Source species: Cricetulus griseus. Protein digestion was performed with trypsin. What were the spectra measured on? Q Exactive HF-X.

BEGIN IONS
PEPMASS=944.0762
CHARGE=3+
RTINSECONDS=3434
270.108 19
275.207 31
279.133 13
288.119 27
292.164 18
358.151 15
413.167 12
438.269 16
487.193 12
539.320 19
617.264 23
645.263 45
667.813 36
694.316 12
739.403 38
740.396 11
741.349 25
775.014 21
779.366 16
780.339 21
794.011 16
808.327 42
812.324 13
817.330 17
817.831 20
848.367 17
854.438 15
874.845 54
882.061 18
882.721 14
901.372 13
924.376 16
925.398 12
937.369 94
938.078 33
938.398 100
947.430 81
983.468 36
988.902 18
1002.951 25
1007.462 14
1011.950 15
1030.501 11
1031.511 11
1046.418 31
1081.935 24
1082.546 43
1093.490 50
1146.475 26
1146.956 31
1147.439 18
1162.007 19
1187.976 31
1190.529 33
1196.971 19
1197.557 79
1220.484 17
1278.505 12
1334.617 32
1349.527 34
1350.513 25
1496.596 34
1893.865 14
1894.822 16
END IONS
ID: N[+0.9840]ATYGHYEPGEEFHDVEDAETYKK
P(correct): 0.98
Precursor mass error: +0.9 ppm
Share of listed intensity explained: 81%
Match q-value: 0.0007
Precursor neutral mass: 2829.207 Da
Identified fragments: {"270.108": "b3-H2O", "275.207": "y2", "288.119": "b3", "292.164": "internal YK", "358.151": "internal YGH", "413.167": "internal EPGE", "438.269": "y3", "487.193": "internal GHYE", "539.320": "y4", "617.264": "a6", "645.263": "b6", "667.813": "y11++", "739.403": "y6", "741.349": "y12++", "808.327": "b7", "817.330": "b14++", "817.831": "b14++ isotope", "848.367": "y21+++", "854.438": "y7", "874.845": "b15++", "924.376": "b16++", "937.369": "b8", "938.078": "p-H2O+++", "938.398": "p-NH3+++", "947.430": "y16++", "983.468": "y8", "988.902": "b17++", "1002.951": "y17-H2O++", "1011.950": "y17++", "1046.418": "b18++", "1081.935": "b19++", "1082.546": "y9", "1093.490": "y18++", "1162.007": "y19++", "1187.976": "b21-H2O++", "1190.529": "y20++", "1196.971": "b21++", "1197.557": "y10", "1220.484": "b11", "1278.505": "b22++", "1334.617": "y11", "1349.527": "b12", "1496.596": "b13", "1893.865": "y16"}